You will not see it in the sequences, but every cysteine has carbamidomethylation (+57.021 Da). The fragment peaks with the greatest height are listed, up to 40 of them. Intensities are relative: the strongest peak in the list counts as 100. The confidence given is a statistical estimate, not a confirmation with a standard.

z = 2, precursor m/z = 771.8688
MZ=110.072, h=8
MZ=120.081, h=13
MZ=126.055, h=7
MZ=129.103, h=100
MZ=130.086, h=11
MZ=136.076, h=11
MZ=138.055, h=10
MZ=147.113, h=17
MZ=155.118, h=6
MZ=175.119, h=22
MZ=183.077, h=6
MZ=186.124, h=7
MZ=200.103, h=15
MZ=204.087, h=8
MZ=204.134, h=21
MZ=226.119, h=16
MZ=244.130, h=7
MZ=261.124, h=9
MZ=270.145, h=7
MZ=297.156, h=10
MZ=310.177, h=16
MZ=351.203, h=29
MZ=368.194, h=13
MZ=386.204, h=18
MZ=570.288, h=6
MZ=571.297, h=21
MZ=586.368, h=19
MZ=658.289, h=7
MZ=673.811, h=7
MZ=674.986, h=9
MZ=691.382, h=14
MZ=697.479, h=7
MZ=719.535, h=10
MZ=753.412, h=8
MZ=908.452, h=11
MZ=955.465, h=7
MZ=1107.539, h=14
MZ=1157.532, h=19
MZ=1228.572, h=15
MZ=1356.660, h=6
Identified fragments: 147.113 is y1, 204.134 is y2, 351.203 is y3, 955.465 is y9, 1157.532 is y11, 1228.572 is y12, 1356.660 is y13, 386.204 is b4, 129.103 is y1-H2O, 130.086 is y1-NH3, 186.124 is y2-H2O, 297.156 is b3-H2O, 368.194 is b4-H2O, 120.081 is Imm-F
Proposed sequence: ADKASDTSSETVFGK - almost certain, 99%
Chemical formula: C64H103N17O27 | Precursor error: +1.4 ppm | Matched intensity: 50% | Bond coverage: 7 of 14 | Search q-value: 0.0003 | From protein: Leucine zipper protein 1 (LUZP1, Q86V48) | Position in protein: 527-541 | Residues whose order the peaks leave open: A1-D2, S5-D6, T7-V12

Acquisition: Sample: Homo sapiens. Experimental condition: strain: HCT116 RAD21-mAID-mClover OsTIR1; material: chromatin-bound protein immunoprecipitate. Digestion of the proteins employed trypsin. For these measurements the instrument was Q Exactive. Peaks come from MaxQuant's processed lists, in which most multiply charged fragments are given as 1+.